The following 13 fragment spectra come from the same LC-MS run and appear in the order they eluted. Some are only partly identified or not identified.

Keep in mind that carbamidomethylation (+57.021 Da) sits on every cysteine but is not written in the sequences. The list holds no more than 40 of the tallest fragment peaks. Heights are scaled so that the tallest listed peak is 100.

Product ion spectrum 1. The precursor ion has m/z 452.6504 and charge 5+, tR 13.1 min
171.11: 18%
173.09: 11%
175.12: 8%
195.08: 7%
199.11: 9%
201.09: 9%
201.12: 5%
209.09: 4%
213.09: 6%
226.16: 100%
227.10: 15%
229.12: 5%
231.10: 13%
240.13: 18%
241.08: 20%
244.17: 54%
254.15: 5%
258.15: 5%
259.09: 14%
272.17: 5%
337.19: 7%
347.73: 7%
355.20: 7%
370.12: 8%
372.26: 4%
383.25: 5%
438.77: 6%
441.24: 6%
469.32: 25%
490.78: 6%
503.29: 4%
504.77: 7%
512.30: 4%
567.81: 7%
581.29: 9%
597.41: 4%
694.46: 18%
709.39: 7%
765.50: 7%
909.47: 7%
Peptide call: VAEKPKEPEVEEEAPKPKPK, 90%
Bonds covered: 9 of 19
Fragment assignments:
y2-H2O+ 226.16
y2+ 244.17
y4+ 469.32
b2+ 171.11
y6+ 694.46
int(PKEPE) 581.29
y7+ 765.50
y6++ 347.73
y10-H2O++ 567.81
int(EKP) 355.20
int(EKP-H2O) 337.19
b9++ 504.77
y8-H2O++ 438.77
y7++ 383.25
b5-H2O++ 254.15
y9++ 512.30
y3+ 372.26
y9-H2O++ 503.29
y5+ 597.41

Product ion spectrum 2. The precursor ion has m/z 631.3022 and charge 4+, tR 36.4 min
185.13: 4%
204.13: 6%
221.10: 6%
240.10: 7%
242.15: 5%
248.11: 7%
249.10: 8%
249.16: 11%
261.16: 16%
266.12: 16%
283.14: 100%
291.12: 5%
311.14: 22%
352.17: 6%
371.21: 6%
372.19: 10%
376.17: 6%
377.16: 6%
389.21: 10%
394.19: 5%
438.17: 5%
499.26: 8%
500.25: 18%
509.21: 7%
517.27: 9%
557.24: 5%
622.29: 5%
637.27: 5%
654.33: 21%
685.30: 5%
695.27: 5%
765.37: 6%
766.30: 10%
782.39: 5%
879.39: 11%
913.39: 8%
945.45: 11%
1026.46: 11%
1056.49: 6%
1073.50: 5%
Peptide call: FYLAGNHEQEFLQYQHQQGGK, 90%
Bonds covered: 8 of 20
Fragment assignments:
a2+ 283.14
b2+ 311.14
y6+ 654.33
y5-NH3+ 500.25
y3+ 261.16
int(QH) 266.12
y8+ 945.45
y4+ 389.21
y4-NH3+ 372.19
y5+ 517.27
int(NHEQ) 509.21
y7-NH3+ 765.37
y2+ 204.13
y9-NH3+ 1056.49
int(QYQH) 557.24
int(LQ) 242.15
int(GNHE) 438.17
int(QHQ) 394.19
y7+ 782.39
int(LA) 185.13

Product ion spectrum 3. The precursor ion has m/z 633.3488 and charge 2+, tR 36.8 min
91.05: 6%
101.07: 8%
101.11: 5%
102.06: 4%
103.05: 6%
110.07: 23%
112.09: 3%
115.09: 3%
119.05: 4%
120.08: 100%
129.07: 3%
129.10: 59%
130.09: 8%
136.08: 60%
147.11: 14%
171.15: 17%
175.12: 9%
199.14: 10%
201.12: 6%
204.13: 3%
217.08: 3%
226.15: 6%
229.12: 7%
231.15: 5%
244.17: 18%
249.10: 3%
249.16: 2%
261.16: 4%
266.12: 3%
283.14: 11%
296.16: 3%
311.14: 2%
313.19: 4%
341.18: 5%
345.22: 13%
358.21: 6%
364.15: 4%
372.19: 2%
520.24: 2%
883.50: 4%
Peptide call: KFGVTDFINPK, 90%
Bonds covered: 3 of 10
Fragment assignments:
imm. F 120.08
y1-H2O+ 129.10
y2+ 244.17
y1+ 147.11
y1-NH3+ 130.09
y2-H2O+ 226.15
y3+ 358.21
a1+ 101.11
y3-NH3+ 341.18
int(TDF) 364.15

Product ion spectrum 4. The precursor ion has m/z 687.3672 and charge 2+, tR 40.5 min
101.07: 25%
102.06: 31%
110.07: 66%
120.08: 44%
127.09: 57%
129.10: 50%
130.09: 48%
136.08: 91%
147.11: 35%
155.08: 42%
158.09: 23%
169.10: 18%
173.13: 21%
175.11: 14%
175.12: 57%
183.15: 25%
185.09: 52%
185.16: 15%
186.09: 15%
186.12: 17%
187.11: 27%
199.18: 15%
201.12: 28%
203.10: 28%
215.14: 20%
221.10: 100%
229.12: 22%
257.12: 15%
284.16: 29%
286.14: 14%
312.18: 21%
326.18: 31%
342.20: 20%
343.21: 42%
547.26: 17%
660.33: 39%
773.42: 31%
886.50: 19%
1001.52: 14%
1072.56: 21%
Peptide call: TTVADLISTEPAR, 99%
Bonds covered: 8 of 12
Fragment assignments:
y1+ 175.12
b2-H2O+ 185.09
y3+ 343.21
y6+ 660.33
y7+ 773.42
y3-NH3+ 326.18
imm. E 102.06
b3-H2O+ 284.16
b2+ 203.10
y1-NH3+ 158.09
y10+ 1072.56
int(DLI) 342.20
y8+ 886.50
y9+ 1001.52
int(VAD) 286.14
a2+ 175.11

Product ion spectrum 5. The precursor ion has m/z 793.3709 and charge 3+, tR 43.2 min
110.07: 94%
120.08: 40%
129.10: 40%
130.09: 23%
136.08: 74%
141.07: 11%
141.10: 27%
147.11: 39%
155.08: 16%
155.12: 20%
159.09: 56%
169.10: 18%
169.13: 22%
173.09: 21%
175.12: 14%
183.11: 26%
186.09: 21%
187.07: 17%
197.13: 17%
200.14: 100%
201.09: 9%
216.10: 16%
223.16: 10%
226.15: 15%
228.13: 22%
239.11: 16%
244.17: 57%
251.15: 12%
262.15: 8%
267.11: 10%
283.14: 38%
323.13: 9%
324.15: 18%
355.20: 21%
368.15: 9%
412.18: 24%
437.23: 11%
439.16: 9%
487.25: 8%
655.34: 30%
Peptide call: NIWHLTHEGDYLEDPANEPK, 90%
Bonds covered: 5 of 19
Fragment assignments:
a2+ 200.14
imm. H 110.07
imm. Y 136.08
y2+ 244.17
imm. W 159.09
y1-H2O+ 129.10
y1+ 147.11
int(PAN) 283.14
y6+ 655.34
int(PA-CO) 141.10
int(PANE) 412.18
y1-NH3+ 130.09
b2+ 228.13
y3-H2O+ 355.20
int(AN) 186.09
int(WH) 324.15
int(PA) 169.10
int(EG) 187.07
int(TH) 239.11
y2-H2O+ 226.15
int(HL) 251.15
int(IWH) 437.23
int(HE) 267.11
int(HL-CO) 223.16
int(THE) 368.15
int(HEGD) 439.16
y4+ 487.25

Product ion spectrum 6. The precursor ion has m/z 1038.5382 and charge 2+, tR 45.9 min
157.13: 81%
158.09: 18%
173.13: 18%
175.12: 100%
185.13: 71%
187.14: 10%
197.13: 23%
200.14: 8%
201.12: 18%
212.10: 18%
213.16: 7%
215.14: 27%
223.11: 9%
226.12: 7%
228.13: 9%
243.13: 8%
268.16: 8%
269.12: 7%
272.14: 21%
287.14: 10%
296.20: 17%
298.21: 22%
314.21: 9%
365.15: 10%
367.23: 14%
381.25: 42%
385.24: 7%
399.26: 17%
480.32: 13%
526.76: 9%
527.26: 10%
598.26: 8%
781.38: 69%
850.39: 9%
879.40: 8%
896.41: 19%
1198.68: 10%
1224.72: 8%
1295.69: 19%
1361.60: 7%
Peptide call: AILTVLSPNDRNSYDLER, 90%
Bonds covered: 5 of 17
Fragment assignments:
y1+ 175.12
a2+ 157.13
b2+ 185.13
b4-H2O+ 381.25
int(LT) 215.14
int(LT-H2O) 197.13
b3+ 298.21
int(DR) 272.14
y7+ 896.41
y1-NH3+ 158.09
int(PN) 212.10
int(TV-CO) 173.13
int(TV) 201.12
int(LTV-H2O) 296.20
b4+ 399.26
b5-H2O+ 480.32
int(LT-CO) 187.14
int(NSY) 365.15
y2-NH3+ 287.14
int(LTV) 314.21
int(LE) 243.13
int(VL) 213.16
y11-NH3+ 1361.60

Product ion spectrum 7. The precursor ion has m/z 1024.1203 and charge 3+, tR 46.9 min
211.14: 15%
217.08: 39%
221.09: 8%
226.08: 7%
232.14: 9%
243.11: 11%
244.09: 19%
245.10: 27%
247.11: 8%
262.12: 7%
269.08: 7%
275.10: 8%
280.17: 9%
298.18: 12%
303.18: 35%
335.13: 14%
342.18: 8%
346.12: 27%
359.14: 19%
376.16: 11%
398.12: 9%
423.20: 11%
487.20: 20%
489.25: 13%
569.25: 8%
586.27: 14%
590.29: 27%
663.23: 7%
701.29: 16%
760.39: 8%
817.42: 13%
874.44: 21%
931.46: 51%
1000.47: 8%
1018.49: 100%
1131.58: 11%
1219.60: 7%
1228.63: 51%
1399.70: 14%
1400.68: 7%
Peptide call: TDEYGNPM[+15.9949]NQVDQYGNPISGGGGLTGEAGR, 90%
Bonds covered: 14 of 29
Fragment assignments:
y12+ 1018.49
y14+ 1228.63
y11+ 931.46
b2+ 217.08
y3+ 303.18
int(PM[+15.9949]) 245.10
b3+ 346.12
y6+ 590.29
y10+ 874.44
int(PM[+15.9949]NQ) 487.20
int(DQ) 244.09
int(NPM[+15.9949]) 359.14
int(PM[+15.9949]NQVD) 701.29
int(PI) 211.14
int(YGN) 335.13
y16+ 1399.70
int(PM[+15.9949]NQV) 586.27
y9+ 817.42
y5+ 489.25
int(PIS) 298.18
int(NQ) 243.11
y13+ 1131.58
y2+ 232.14
int(PIS-H2O) 280.17
y12-H2O+ 1000.47
y8+ 760.39
int(YG) 221.09
int(NQV) 342.18
b6-NH3+ 663.23

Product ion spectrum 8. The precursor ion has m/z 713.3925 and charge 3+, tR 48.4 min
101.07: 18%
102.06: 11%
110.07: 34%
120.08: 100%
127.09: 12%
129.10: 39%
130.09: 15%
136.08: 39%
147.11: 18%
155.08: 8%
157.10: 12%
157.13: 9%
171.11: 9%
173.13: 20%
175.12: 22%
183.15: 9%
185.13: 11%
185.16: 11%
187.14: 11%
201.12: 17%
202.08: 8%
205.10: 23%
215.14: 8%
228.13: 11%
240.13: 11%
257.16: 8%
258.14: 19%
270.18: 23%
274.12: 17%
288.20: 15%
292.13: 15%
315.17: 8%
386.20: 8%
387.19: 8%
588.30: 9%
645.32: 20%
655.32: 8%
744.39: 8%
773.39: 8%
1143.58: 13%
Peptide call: VGLVQNSIALPTTAHFVDQK, 90%
Bonds covered: 5 of 19
Fragment assignments:
imm. F 120.08
a2+ 129.10
imm. H 110.07
b3+ 270.18
int(SI-CO) 173.13
y2-NH3+ 258.14
imm. Q 101.07
y1+ 147.11
int(SI) 201.12
y1-NH3+ 130.09
y10+ 1143.58
b2+ 157.10
int(VQ) 228.13
int(IA) 185.13
int(IA-CO) 157.13
int(GL) 171.11
int(PTTAHF) 655.32
y2-H2O+ 257.16
int(NS) 202.08
int(NSI) 315.17
int(NSIA) 386.20
y6+ 773.39
Likely interfering peptide: FGSLFEVGPSQEK (2+, m/z 712.85): b2+ 205.10, b3+ 292.13, y5+ 588.30, y6+ 645.32, y7+ 744.39

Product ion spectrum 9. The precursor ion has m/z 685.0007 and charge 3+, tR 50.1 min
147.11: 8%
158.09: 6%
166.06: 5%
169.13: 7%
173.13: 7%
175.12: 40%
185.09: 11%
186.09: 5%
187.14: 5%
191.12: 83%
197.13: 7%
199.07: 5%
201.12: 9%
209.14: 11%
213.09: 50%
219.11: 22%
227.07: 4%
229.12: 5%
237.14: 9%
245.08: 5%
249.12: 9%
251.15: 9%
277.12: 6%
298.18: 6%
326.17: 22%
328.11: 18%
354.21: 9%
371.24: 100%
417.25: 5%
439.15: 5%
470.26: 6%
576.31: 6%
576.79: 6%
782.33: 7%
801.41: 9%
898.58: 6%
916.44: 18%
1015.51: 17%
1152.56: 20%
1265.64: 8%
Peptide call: AFEDPDIIHVDDTVDPVR, 90%
Bonds covered: 8 of 17
Fragment assignments:
y3+ 371.24
a2+ 191.12
int(DP) 213.09
y1+ 175.12
b2+ 219.11
int(PDI) 326.17
y10+ 1152.56
y8+ 916.44
int(DPD) 328.11
y9+ 1015.51
int(DP-CO) 185.09
int(HV-CO) 209.14
y7+ 801.41
int(TV) 201.12
y3-NH3+ 354.21
int(IH) 251.15
int(HV) 237.14
int(FE-CO) 249.12
y11+ 1265.64
int(PV) 197.13
int(PV-CO) 169.13
int(TV-CO) 173.13
int(PDIIH) 576.31
int(FE) 277.12
y10++ 576.79
y1-NH3+ 158.09
int(ED) 245.08
int(DI) 229.12
int(ED-H2O) 227.07

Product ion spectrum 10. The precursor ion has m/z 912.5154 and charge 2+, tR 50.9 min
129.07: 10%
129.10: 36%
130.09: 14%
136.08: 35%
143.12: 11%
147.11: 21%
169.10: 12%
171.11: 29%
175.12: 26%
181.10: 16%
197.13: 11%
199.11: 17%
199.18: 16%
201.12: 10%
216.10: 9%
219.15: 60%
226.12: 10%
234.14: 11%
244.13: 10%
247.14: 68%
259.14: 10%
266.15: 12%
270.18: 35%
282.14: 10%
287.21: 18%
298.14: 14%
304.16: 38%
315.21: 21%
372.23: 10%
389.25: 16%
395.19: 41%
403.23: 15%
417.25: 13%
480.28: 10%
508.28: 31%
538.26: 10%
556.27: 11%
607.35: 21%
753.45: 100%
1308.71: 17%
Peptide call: VFVGLPTTGGAAPPAEIVK, 90%
Bonds covered: 5 of 18
Fragment assignments:
y7+ 753.45
b2+ 247.14
a2+ 219.15
int(PPAE) 395.19
int(FVG) 304.16
y1-H2O+ 129.10
int(VGL) 270.18
int(PPAEI) 508.28
y1+ 147.11
int(PPAEIV) 607.35
y14+ 1308.71
b4+ 403.23
y1-NH3+ 130.09
int(PAE) 298.14
int(FVGL) 417.25
int(APP) 266.15
int(TGG) 216.10

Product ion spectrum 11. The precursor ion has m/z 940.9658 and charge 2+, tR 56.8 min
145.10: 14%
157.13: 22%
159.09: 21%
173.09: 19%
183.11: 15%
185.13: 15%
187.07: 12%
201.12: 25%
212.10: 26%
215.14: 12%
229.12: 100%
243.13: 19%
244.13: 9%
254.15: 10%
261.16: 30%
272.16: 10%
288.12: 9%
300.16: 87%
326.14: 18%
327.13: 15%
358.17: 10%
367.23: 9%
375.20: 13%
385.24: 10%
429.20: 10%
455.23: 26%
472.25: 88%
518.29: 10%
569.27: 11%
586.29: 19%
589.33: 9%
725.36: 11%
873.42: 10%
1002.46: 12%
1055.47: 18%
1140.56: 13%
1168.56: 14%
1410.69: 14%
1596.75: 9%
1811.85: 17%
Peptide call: TADSLAEFINTEAGTNVK, 55%
Fragment assignments:
b2+ 173.09
a2+ 145.10
y5+ 518.29
y6+ 589.33
b3+ 288.12

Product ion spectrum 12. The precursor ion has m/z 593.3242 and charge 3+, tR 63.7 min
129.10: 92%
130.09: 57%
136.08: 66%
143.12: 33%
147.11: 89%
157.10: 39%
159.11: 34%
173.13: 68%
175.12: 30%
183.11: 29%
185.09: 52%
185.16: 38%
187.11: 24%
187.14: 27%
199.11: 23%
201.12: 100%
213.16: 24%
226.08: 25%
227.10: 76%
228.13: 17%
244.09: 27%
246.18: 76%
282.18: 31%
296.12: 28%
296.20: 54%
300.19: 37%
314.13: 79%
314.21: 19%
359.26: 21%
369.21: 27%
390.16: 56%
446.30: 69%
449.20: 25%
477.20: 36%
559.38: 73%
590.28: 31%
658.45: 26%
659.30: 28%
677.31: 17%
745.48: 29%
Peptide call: SPEYLSLNESVISLVK, 99%
Bonds covered: 12 of 15
Fragment assignments:
int(LS) 201.12
y1-H2O+ 129.10
y1+ 147.11
b3+ 314.13
y2+ 246.18
int(PE) 227.10
y5+ 559.38
y4+ 446.30
int(LS-CO) 173.13
imm. Y 136.08
y1-NH3+ 130.09
int(PEY) 390.16
int(LSL-H2O) 296.20
b2+ 185.09
a2+ 157.10
int(VI-CO) 185.16
int(SVI) 300.19
b4+ 477.20
int(SV-CO) 159.11
int(SVI-H2O) 282.18
b5+ 590.28
int(LS-H2O) 183.11
y7+ 745.48
b6-H2O+ 659.30
b3-H2O+ 296.12
int(NE) 244.09
y6+ 658.45
int(NE-H2O) 226.08
a4+ 449.20
int(SV) 187.11
int(VI) 213.16
int(PE-CO) 199.11
y3+ 359.26
int(LSL) 314.21
b6+ 677.31
int(LN) 228.13

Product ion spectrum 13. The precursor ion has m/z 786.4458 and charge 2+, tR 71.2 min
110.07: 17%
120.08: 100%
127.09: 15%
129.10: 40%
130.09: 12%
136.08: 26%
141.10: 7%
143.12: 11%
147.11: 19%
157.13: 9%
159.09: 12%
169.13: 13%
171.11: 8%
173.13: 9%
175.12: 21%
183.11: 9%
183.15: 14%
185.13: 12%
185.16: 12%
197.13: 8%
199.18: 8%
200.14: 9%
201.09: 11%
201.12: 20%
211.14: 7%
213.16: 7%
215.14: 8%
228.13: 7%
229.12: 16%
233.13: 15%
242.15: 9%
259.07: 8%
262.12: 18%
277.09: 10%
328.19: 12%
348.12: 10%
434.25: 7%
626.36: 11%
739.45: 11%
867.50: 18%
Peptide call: KGAALNAIQIAEM[+15.9949]LL, 60%
Fragment assignments:
b9+ 867.50
b8+ 739.45
b7+ 626.36
b9++ 434.25

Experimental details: The protease here was trypsin. Method used for fragmentation: HCD.